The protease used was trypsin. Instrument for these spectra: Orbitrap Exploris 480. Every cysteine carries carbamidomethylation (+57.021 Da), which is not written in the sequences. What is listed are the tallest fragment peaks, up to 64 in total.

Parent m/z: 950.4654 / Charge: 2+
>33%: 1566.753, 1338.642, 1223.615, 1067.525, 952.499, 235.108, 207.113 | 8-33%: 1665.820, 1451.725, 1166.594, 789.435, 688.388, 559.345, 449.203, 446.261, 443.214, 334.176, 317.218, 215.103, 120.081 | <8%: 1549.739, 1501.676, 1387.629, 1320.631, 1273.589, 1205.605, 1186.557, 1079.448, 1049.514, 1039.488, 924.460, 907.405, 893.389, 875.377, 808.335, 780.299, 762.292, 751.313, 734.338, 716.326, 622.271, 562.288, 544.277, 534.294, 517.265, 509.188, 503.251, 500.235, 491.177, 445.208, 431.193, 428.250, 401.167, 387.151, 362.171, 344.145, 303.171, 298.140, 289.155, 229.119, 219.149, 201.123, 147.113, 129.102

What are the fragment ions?
- 120.081: immonium F
- 129.102: y1-H2O
- 147.113: y1
- 201.123: internal-DL-CO
- 207.113: a2
- 215.103: internal-VD
- 229.119: internal-DL
- 235.108: b2
- 317.218: y3
- 334.176: b3
- 344.145: internal-DLN(deam)
- 362.171: internal-FVD
- 387.151: internal-N(deam)GVD
- 401.167: internal-DLN(deam)G
- 428.250: y4-H2O
- 431.193: b4-H2O
- 443.214: internal-VDLN(deam)
- 446.261: y4
- 449.203: b4
- 509.188: internal-DYTE
- 534.294: a5
- 544.277: b5-H2O
- 559.345: y5
- 562.288: b5
- 688.388: y6
- 716.326: b7-H2O
- 734.338: b7
- 789.435: y7
- 952.499: y8
- 1049.514: y9-H2O
- 1067.525: y9
- 1166.594: y10
- 1205.605: y11-H2O
- 1223.615: y11
- 1320.631: y12-H2O
- 1338.642: y12
- 1451.725: y13
- 1549.739: y14-NH3
- 1566.753: y14
- 1665.820: y15

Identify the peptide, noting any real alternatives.
SFVDLN(deam)GVDYTELEGLK
How sure: almost certain
Other contenders: n/a